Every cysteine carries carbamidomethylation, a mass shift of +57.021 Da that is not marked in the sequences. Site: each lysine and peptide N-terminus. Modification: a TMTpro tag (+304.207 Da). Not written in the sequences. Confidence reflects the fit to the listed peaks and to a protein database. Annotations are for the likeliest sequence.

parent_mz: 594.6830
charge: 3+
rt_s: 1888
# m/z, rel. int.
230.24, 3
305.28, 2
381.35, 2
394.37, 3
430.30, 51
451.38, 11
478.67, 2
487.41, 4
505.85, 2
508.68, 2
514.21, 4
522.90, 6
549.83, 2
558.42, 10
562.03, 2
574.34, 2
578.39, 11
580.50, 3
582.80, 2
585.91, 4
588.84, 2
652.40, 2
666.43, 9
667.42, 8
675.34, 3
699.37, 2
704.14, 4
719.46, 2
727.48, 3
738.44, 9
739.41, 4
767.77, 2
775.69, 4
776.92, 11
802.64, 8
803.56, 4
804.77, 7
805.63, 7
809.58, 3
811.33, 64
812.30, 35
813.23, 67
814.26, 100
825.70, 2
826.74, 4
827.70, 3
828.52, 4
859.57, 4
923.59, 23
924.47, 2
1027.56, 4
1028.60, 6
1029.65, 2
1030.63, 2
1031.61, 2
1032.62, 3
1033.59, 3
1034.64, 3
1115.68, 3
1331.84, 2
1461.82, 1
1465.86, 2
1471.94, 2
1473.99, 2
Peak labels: 451.38 [y1]; 580.50 [y2]; 738.44 [y4]; 809.58 [y5]; 923.59 [y6]; 704.14 [y10^2+]; 859.57 [b5]; 430.30 [b5^2+]; 487.41 [b6^2+]; 522.90 [b7^2+]; 1115.68 [b8]; 558.42 [b8^2+]; 1331.84 [b10]; 666.43 [b10^2+]; 727.48 [b4-NH3]; 588.84 [prec-H2O^3+]; 739.41 [y4 iso1]; 924.47 [y6 iso1]
Best match: ALRVDNAASEK
Confidence: very strong
Alternative assignments: none
Calculated mass: 1781.0292 Da
Intensity explained: 27%
Bond coverage: 7 of 10
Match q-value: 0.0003
Precursor neutral mass: 1781.027 Da
Stretches of unproven order: L2-D5

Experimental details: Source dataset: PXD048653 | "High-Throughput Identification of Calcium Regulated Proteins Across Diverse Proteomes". The sample derives from Homo sapiens. The sample: strain: HEK293T; material: cell lysate, soluble fraction after heating; treatment: thermal gradient 42-62 °C (PISA); fraction: 3. Protease: trypsin. Setup: Orbitrap Eclipse, CID. Fragment tolerance: 0.5 m/z.